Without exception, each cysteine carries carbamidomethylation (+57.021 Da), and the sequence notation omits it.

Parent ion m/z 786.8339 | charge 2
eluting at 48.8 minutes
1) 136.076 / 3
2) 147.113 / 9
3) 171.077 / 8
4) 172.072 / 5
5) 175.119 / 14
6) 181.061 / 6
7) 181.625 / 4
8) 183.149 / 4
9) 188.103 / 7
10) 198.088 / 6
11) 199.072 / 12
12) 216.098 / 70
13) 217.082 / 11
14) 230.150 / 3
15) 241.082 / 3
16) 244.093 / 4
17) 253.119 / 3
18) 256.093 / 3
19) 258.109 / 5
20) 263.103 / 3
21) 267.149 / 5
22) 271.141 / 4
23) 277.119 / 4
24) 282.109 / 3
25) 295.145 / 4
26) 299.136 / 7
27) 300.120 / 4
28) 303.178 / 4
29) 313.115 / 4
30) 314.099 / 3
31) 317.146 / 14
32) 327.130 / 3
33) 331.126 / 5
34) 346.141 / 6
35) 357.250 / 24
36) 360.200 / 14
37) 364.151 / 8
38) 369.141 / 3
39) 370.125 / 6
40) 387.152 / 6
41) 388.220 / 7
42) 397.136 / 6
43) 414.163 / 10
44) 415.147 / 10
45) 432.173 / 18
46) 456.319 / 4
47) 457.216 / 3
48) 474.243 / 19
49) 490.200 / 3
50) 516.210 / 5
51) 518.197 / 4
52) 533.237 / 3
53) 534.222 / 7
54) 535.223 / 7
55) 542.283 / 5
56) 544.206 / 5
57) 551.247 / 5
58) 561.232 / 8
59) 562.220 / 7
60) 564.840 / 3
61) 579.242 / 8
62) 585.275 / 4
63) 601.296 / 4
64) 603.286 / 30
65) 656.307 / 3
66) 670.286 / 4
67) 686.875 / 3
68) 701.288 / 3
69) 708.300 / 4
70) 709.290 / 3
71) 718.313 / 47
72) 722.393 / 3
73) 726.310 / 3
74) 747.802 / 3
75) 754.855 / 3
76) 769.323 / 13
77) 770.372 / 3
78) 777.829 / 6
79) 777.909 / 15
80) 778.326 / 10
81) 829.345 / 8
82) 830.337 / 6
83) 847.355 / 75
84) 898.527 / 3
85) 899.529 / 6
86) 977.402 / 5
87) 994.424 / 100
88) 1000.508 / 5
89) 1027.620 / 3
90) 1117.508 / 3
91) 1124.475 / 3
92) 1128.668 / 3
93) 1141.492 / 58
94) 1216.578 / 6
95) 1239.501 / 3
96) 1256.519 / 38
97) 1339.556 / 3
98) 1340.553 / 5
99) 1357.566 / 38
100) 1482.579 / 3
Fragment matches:
- y1 +R, 175.119
- y2 +Q, 303.178
- y3 +G, 360.200
- y4 +N, 474.243
- y5 +E, 603.286
- y6 +D, 718.313
- y7 +E, 847.355
- y8 +F, 994.424
- y9 +F, 1141.492
- y10 +D, 1256.519
- y11 +T, 1357.566
- b2 +TN, 216.098
- b3 +T, 317.146
- b4 +D, 432.173
- b5 +F, 579.242
- b6 +F, 726.310
- y4-NH3, 457.216
- y5-H2O, 585.275
- y6-NH3, 701.288
- y7-H2O, 829.345
- y8-NH3, 977.402
- y9-NH3, 1124.475
- y10-NH3, 1239.501
- y11-H2O, 1339.556
- y11-H2O(2+), 670.286
- b2-H2O, 198.088
- b2-NH3, 199.072
- b3-H2O, 299.136
- b3-NH3, 300.120
- b4-H2O, 414.163
- b4-NH3, 415.147
- b5-H2O, 561.232
- b5-NH3, 562.220
- b6-H2O, 708.300
- b6-NH3, 709.290
- a2, 188.103
- a5, 551.247
- prec-H2O(2+), 777.829
- prec-NH3(2+), 778.326
- NG internal, 172.072
- TD internal, 217.082
- EN internal, 244.093
- DF internal, 263.103
- FF-CO internal, 267.149
- FE internal, 277.119
- FF internal, 295.145
- NTD-H2O internal, 313.115
- NTD internal, 331.126
- TDF-H2O internal, 346.141
- TDF internal, 364.151
- y11-H2O iso1, 1340.553
Likeliest peptide: TNTDFFEDENGQR
Reliability: 99%
Competing matches: none found
Elemental formula: C65H93N19O27
Monoisotopic mass: 1571.6488 Da
Precursor mass error: +2.8 ppm
Bond coverage: 11 of 12
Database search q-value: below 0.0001
Observed mass: 1571.653 Da

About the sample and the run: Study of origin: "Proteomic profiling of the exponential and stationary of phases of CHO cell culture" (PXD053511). The sample comes from Cricetulus griseus. Sample details: strain: CHO-K1GS (non-antibody producing); material: cell pellet; medium: CD FortiCHO with 4 mM L-glutamine; treatment: cycloheximide before harvest; dose: 100 µg/ml for 5 min; time: 96 h (exponential phase). The peptides result from digestion with trypsin. Acquisition details: instrument Orbitrap Eclipse, fragmentation HCD.